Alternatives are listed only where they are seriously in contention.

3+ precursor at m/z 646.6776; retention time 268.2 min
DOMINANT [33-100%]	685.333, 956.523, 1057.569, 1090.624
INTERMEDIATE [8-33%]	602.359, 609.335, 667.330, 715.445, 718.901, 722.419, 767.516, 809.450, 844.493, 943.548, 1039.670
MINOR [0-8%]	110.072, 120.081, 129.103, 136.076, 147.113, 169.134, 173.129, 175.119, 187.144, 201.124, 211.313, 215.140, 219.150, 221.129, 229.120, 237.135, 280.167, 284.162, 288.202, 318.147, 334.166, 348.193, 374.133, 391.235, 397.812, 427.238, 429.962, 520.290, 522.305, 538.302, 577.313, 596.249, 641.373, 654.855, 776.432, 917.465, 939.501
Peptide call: VHTLSM(ox)PVTFSLSSLFR
How sure: 99%
PTMs: oxidation on M6
Formula: C88H140N22O25S
Intensity explained: 61%
Bonds covered: 10 of 16
Source protein: Sec23/Sec24 helical domain-containing protein (BN1205_067577, V4YX08)
Organism: Toxoplasma gondii
Neutral mass: 1937.011 Da
Residues whose order the peaks leave open: V1-H2, T3-S5, P7-V8, S14-F16
What each peak is: 110.072: imm(H); 120.081: imm(F); 173.129: internal-LS-CO; 175.119: y1; 187.144: internal-TL-CO; 201.124: internal-LS; 215.140: internal-TL; 237.135: b2; 334.166: b6-H2O^2; 348.193: internal-VTF; 520.290: b5-H2O; 522.305: y4; 538.302: b5; 609.335: y5; 667.330: b6-H2O; 685.333: b6; 722.419: y6; 809.450: y7; 939.501: y8-NH3; 956.523: y8; 1057.569: y9

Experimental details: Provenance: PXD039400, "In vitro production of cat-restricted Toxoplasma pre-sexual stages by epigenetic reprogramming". Species listed for the study: Homo sapiens and Toxoplasma gondii RH. Infected human fibroblasts were lysed in cell lysis buffer. Proteins were stacked on a NuPAGE gel and digested in-gel with trypsin. NanoLC-MS/MS used a 200 cm µPAC column, a 360-min gradient and a Q Exactive HF. Conditions of this sample: strain: RH AP2XII-1 mAID / AP2XI-2 mAID; material: infected human foreskin fibroblast cells; genotype: AP2XII-1 and AP2XI-2 conditional double knockdown (auxin-inducible degron); treatment: indole-3-acetic acid (AP2 depletion); time: 48 h; medium: DMEM with 10% fetal bovine serum. Protein digestion was performed with trypsin. Tandem mass spectra were obtained on Q Exactive HF.